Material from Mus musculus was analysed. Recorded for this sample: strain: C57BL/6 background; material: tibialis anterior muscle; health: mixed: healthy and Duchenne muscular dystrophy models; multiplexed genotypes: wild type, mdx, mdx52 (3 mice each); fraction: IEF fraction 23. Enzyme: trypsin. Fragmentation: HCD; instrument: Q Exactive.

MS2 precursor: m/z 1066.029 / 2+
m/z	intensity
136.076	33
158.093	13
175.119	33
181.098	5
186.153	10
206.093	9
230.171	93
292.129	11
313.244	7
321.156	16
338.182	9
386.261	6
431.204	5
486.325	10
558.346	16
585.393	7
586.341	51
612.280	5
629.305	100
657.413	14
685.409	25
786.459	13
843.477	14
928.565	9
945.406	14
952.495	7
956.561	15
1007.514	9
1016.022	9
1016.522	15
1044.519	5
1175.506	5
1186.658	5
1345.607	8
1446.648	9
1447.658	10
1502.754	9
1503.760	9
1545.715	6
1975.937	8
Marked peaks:
175.119: y_1 +R
338.182: y_2 +Y
629.305: y_4 +YQ
945.406: y_7 +NSD
1175.506: y_9 +TE
1345.607: y_11 +GL
1446.648: y_12 +T
1545.715: y_13 +V
586.341: b_2 +(+229.16)-QK(+100.02)
685.409: b_3 +V
786.459: b_4 +T
843.477: b_5 +G
956.561: b_6 +L
1186.658: b_8 +TE
1502.754: b_11 +NSD
158.093: y_1-NH3
321.156: y_2-NH3
612.280: y_4-NH3
558.346: a_2
657.413: a_3
928.565: a_6
292.129: internal YQ
136.076: immonium Y
230.171: whole tag
1447.658: y_12 M+1
1503.760: b_11 M+1
Candidates: {"(+229.16)-QK(+100.02)VTGLTENSDYQYR": "fairly high"}
Molecular formula: C89[13C]4H144N23[15N]O33
Monoisotopic mass: 2130.0432 Da
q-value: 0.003
Protein: Titin (Ttn, A2ASS6)
Residues the ladder does not order: Q1-K2, T7-E8, N9-D11, Y12-Q13